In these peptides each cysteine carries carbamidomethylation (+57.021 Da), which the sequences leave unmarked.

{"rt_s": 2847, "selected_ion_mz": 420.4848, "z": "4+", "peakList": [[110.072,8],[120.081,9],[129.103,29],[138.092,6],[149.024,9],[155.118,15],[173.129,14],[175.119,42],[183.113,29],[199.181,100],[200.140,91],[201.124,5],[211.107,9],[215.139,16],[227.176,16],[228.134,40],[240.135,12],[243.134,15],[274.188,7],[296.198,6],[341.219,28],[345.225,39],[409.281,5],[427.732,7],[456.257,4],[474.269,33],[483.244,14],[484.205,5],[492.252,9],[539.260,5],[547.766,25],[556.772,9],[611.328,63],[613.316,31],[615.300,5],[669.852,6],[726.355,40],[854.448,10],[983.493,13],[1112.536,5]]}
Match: LINLLEEKDHEAVR
How sure: 0.99
Other possibilities: none
Modified residues: none
Molecular formula: C73H123N21O24
Theoretical neutral mass: 1677.9050 Da
Intensity explained: 80%
From protein: ADP-ribosylation factor-like protein 15 (ARL15, Q9NXU5)
Protein's organism: Homo sapiens
Neutral mass: 1677.910 Da
Fragment annotation:
| m/z | ion |
|---|---|
| 199.181 | a2 |
| 200.140 | internal IN-CO |
| 611.328 | y5 |
| 175.119 | y1 |
| 726.355 | y6 |
| 228.134 | internal IN |
| 345.225 | y3 |
| 474.269 | y4 |
| 613.316 | y10++ |
| 341.219 | b3 |
| 547.766 | y9-H2O++ |
| 227.176 | b2 |
| 215.139 | internal LE-CO |
| 243.134 | internal LE |
| 483.244 | y8-H2O++ |
| 983.493 | y8 |
| 854.448 | y7 |
| 556.772 | y9++ |
| 492.252 | y8++ |
| 110.072 | Imm-H |
| 427.732 | y7++ |
| 274.188 | y2 |
| 669.852 | y11++ |
| 1112.536 | y9 |
| 456.257 | y4-H2O |

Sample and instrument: Sample species: Homo sapiens. Fragmentation by HCD.